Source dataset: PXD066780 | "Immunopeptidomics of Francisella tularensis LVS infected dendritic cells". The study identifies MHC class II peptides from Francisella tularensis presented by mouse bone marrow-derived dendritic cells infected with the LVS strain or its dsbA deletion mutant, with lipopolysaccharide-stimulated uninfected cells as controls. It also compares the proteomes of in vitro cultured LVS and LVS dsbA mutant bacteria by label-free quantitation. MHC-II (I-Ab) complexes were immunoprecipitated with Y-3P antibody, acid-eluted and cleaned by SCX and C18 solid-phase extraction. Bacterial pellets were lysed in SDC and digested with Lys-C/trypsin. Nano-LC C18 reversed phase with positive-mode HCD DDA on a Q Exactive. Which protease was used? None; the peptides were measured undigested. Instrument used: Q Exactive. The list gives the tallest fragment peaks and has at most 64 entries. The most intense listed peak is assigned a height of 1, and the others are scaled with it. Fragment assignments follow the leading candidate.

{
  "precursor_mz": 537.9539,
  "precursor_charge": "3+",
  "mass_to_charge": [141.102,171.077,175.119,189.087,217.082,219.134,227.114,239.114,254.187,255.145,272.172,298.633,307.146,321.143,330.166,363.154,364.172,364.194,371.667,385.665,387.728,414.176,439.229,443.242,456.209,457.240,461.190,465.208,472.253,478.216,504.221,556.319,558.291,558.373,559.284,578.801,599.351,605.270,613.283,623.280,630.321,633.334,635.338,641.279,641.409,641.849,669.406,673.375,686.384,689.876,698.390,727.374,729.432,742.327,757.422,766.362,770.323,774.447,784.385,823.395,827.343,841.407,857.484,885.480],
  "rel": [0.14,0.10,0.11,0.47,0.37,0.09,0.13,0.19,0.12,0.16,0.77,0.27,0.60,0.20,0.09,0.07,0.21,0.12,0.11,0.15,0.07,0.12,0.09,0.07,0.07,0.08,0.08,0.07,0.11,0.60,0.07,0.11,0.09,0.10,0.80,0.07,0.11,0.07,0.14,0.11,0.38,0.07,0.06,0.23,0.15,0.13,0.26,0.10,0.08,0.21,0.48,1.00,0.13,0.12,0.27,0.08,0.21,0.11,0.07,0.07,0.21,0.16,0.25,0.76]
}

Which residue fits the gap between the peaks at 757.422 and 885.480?
That is a gap of 128.058, so it matches glutamine (Q) (residue mass 128.059).

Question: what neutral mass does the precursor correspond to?
1610.840 Da; that is (m/z − 1.00728) times 3.

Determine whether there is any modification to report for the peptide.
No.

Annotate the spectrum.
175.12 y1, 189.09 a2, 217.08 b2, 255.15 y2-NH3, 272.17 y2, 330.17 b3, 364.19 y7++, 456.21 PASAE internal, 472.25 y4, 559.28 y5, 599.35 b5, 630.32 y6, 633.33 y12-NH3++, 641.85 y12++, 686.38 b6, 689.88 y13-NH3++, 698.39 y13++, 727.37 y7, 757.42 b7, 857.48 a8, 885.48 b8

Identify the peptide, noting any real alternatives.
- SELLRSAQPASAEPR (0.99)

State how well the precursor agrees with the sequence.
The m/z should be 537.9532 in theory, so the error is +1.4 ppm.

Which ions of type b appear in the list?
b2, b3, b5, b6, b7 and b8.

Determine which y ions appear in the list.
y1, y2, y4, y5, y6, y7, y12 and y13.